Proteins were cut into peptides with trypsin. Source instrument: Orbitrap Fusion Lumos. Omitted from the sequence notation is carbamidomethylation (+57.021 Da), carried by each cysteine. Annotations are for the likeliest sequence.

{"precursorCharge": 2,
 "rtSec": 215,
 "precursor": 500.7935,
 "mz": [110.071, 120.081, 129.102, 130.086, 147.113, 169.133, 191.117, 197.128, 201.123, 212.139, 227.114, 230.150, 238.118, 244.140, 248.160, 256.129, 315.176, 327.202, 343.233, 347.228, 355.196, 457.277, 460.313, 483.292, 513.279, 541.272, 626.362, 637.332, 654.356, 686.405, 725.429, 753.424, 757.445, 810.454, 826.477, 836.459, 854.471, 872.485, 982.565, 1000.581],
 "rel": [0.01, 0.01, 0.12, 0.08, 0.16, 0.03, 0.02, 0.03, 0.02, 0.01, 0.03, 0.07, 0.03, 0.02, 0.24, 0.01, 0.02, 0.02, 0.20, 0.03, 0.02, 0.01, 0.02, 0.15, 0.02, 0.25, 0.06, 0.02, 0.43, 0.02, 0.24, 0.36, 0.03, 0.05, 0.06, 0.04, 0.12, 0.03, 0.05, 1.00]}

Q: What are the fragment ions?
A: 147.11 is y1 | 248.16 is y2 | 347.23 is y3 | 460.31 is y4 | 686.41 is y6 | 757.45 is y7 | 457.28 is y8^2 | 244.14 is b2 | 315.18 is b3 | 541.27 is b5 | 654.36 is b6 | 753.42 is b7 | 854.47 is b8 | 129.10 is y1-H2O | 130.09 is y1-NH3 | 230.15 is y2-H2O | 227.11 is b2-NH3 | 637.33 is b6-NH3 | 836.46 is b8-H2O | 513.28 is a5 | 626.36 is a6 | 725.43 is a7 | 826.48 is a8 | 1000.58 is precursor | 201.12 is internal VT

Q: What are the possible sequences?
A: SRAPELVTK (near certain, 99%)

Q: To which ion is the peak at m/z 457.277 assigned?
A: m/z 457.277, ion y8^2, the last 8 residues (RAPELVTK), charge 2+.